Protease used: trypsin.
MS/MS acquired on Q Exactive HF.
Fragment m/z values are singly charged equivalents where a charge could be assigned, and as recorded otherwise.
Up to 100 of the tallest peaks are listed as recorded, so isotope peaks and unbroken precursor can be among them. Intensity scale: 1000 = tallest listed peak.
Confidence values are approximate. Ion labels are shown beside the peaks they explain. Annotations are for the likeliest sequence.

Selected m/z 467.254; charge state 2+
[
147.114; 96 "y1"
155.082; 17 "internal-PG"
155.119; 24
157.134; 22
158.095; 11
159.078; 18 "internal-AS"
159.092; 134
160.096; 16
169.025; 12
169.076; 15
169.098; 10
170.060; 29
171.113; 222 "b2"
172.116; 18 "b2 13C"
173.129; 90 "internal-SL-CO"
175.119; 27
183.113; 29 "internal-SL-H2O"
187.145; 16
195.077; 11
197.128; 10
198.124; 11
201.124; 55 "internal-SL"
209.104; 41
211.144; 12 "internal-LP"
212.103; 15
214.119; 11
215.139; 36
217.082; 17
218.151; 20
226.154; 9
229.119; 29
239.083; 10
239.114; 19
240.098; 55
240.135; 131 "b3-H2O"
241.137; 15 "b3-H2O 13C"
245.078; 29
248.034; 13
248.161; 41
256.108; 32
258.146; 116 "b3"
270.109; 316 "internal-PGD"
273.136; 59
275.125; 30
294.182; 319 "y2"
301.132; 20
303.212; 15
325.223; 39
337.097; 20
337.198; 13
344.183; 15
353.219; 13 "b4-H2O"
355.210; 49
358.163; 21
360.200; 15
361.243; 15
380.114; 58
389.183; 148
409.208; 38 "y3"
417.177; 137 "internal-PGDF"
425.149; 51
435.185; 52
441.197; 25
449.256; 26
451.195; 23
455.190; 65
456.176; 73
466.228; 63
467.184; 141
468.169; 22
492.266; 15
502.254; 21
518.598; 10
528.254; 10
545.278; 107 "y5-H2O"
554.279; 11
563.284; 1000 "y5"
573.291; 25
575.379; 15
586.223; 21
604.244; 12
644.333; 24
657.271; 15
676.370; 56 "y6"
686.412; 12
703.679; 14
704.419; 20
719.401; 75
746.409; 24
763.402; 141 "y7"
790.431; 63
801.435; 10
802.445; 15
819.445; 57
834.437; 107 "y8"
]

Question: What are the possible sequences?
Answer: VASLPGDFK [confident]

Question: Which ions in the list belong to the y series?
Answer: y1, y2, y3, y5, y6, y7 and y8.